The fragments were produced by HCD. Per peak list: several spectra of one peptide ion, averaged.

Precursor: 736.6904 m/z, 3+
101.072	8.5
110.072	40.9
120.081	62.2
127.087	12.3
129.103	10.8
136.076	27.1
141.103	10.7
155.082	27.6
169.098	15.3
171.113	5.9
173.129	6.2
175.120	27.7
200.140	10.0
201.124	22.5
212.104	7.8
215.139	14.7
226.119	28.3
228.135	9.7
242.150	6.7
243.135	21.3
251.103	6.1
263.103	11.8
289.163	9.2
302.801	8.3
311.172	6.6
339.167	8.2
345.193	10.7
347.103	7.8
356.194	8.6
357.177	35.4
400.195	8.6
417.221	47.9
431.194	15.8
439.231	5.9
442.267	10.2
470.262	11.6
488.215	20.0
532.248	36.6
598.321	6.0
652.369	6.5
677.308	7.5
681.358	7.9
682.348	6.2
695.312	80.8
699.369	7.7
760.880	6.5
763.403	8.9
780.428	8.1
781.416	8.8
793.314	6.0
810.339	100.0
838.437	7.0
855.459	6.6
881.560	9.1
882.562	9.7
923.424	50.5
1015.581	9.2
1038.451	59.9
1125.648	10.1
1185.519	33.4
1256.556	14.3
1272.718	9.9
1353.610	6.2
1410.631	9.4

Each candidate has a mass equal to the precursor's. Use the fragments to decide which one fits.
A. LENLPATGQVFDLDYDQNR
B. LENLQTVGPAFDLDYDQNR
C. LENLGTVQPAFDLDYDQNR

Option B. The b and y ion matches total 12 for A, 19 for B and 16 for C.

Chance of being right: 99%
Peak assignments:
y(1)	175.120
y(2)	289.163
y(3)	417.221
y(4)	532.248
y(5)	695.312
y(6)	810.339
y(7)	923.424
y(8)	1038.451
y(9)	1185.519
y(10)	1256.556
y(11)	1353.610
y(11) 2+	677.308
y(12)	1410.631
b(2)	243.135
b(3)	357.177
b(4)	470.262
b(5)	598.321
b(6)	699.369
b(8)	855.459
y(3)-NH3	400.195
y(6)-NH3	793.314
b(3)-H2O	339.167
b(6)-H2O	681.358
b(6)-NH3	682.348
b(7)-H2O	780.428
b(7)-NH3	781.416
b(8)-NH3	838.437
a(2)	215.139
a(4)	442.267
internal GP-CO	127.087
internal PA-CO	141.103
internal GP	155.082
internal PA	169.098
internal TV-CO	173.129
internal NL-CO	200.140
internal TV	201.124
internal GPA	226.119
internal NL	228.135
internal LQ	242.150
internal FD	263.103
internal NLQ	356.194
internal PAFD	431.194
Q immonium	101.072
F immonium	120.081
Y immonium	136.076